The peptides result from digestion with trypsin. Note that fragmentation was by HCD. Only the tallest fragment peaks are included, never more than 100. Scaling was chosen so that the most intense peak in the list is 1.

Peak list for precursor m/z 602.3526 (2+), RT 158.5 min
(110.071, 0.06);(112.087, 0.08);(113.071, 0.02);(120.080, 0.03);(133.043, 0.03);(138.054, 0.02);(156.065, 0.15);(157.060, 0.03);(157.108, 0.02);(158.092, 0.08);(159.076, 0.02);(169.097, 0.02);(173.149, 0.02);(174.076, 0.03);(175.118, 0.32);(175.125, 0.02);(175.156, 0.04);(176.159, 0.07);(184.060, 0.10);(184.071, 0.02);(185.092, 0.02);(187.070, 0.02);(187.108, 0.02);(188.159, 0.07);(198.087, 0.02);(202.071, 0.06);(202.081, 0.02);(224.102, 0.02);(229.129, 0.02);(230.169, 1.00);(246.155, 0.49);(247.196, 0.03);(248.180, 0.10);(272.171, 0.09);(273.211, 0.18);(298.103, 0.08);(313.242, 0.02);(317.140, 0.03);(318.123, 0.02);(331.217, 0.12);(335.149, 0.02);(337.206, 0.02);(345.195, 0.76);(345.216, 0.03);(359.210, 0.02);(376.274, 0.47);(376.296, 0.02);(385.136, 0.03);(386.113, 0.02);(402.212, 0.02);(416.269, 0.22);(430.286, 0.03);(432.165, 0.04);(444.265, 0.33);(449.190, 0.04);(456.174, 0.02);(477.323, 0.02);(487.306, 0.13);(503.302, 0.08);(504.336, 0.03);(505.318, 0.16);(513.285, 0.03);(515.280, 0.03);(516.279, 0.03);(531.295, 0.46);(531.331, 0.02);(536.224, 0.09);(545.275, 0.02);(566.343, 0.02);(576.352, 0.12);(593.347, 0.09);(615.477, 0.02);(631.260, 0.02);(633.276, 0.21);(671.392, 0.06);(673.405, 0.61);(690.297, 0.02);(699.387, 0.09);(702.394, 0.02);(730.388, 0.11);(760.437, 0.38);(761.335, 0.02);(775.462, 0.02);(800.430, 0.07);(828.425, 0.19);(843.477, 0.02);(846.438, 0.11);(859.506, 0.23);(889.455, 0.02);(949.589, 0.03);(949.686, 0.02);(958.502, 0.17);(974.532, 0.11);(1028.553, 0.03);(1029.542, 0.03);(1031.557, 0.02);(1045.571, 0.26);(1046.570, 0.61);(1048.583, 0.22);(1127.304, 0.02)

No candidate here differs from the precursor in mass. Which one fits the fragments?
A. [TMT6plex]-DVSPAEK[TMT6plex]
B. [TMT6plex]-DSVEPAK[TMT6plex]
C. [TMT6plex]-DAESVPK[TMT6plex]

It is A, [TMT6plex]-DVSPAEK[TMT6plex]. A count of matched b and y ions gives 12 for A, 7 for B and 5 for C.

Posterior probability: 0.99
Annotation:
376.274,y1 +K[TMT6plex]
505.318,y2 +E
576.352,y3 +A
673.405,y4 +P
337.206,y4++
760.437,y5 +S
859.506,y6 +V
345.195,b1 +[TMT6plex]-D
444.265,b2 +V
531.295,b3 +S
699.387,b5 +PA
828.425,b6 +E
487.306,y2-H2O
513.285,b3-H2O
416.269,a2
503.302,a3
671.392,a5
800.430,a6
593.347,prec-H2O++
169.097,PA internal
185.092,SP internal
187.108,VS internal
230.169,intact tag